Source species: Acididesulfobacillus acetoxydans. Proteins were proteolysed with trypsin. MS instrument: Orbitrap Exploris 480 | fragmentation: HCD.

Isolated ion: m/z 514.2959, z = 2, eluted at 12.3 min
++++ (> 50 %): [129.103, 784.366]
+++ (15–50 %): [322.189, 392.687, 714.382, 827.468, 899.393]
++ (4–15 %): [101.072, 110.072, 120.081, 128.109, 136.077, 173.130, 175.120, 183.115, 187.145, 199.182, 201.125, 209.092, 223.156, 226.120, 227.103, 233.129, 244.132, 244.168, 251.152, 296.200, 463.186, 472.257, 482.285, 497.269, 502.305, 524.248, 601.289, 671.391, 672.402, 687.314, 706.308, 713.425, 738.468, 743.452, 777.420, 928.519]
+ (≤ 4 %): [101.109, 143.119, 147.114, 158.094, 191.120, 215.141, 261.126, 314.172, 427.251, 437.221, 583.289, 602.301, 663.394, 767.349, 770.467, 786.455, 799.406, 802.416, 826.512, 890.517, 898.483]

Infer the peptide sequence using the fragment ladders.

The precursor is at m/z 514.2959, its charge is 2+, and its neutral mass is 1026.577 Da.

The y ions, taken from the C-terminus, build up from water plus a proton (19.018):
y1 147.114: +128.096 = K
y2 244.168: +97.054 = P
y4 472.257: +228.089 = a gap, perhaps M + P, or N + N
y5 601.289: +129.032 = E
y6 714.382: +113.093 = L/I
y7 827.468: +113.086 = L/I
y8 928.519: +101.051 = T
The gap from the last y ion to the whole peptide (MH+) is 99.07, which corresponds to V

Partial sequence: VTLLE[gap 228.089]PK. Leu and Ile weigh the same, so both are written L.

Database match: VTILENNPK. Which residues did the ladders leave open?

228.089 = NN (calculated 228.086)
Total: 1026.571 Da calculated, 1026.577 Da from the precursor.

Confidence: secure, 99%
Peak assignments: 129.103 y1-H2O+, 714.382 y6+, 827.468 y7+, 601.289 y5+, 173.130 a2+, 201.125 b2+, 928.519 y8+, 472.257 y4+, 244.168 y2+, 296.200 b3-H2O+, 183.115 b2-H2O+, 147.114 y1+, 101.109 immonium K, 583.289 y5-H2O+
Likely also present: KDPYSDFR (2+), giving 175.120 y1+, 244.132 b2+, 322.189 y2+, 437.221 y3+, 524.248 y4+, 687.314 y5+, 706.308 b6+, 784.366 y6+, 899.393 y7+